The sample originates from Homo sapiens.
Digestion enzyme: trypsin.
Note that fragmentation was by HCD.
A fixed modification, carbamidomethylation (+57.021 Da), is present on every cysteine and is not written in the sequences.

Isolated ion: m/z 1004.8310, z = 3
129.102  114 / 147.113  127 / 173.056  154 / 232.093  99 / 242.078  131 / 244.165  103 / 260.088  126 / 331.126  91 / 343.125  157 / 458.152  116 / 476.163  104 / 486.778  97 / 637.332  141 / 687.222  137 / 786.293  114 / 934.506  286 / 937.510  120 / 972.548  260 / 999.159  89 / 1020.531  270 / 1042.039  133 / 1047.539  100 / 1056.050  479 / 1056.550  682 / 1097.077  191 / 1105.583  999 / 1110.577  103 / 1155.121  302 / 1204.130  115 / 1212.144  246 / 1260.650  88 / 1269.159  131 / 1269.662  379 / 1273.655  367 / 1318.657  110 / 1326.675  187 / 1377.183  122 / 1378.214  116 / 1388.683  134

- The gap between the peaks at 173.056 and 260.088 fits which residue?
  Gap of 87.032 observed, consistent with residue mass 87.032 for serine (S).

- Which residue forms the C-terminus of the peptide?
  Residue: lysine (K).

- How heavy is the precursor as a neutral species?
  Evaluating 3 × (m/z − 1.00728) gives 3011.471 Da.

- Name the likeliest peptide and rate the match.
  DGSTDNNVVAGDRPLIDWDQIREEGLK
Certainty: 99%
Runners-up: none in contention

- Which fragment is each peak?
  129.102 = y1-H2O, 147.113 = y1, 173.056 = b2, 232.093 = a3, 242.078 = b3-H2O, 260.088 = b3, 331.126 = int TDN, 343.125 = b4-H2O, 458.152 = b5-H2O, 476.163 = b5, 486.778 = y8++, 637.332 = y10++, 687.222 = b7-NH3, 786.293 = b8-NH3, 934.506 = y15++, 972.548 = y8, 999.159 = parent-NH3+++, 1020.531 = y17++, 1047.539 = y18-NH3++, 1056.050 = y18++, 1056.550 = y18++ isotope, 1097.077 = y19-NH3++, 1105.583 = y19++, 1155.121 = y20++, 1212.144 = y21++, 1260.650 = y22-NH3++, 1269.159 = y22++, 1269.662 = y22++ isotope, 1273.655 = y10, 1326.675 = y23++, 1388.683 = y11

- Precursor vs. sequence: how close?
  Calculated m/z 1004.8268 implies an error of +4.2 ppm.

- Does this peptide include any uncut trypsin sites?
  1; cleavage was missed after R22.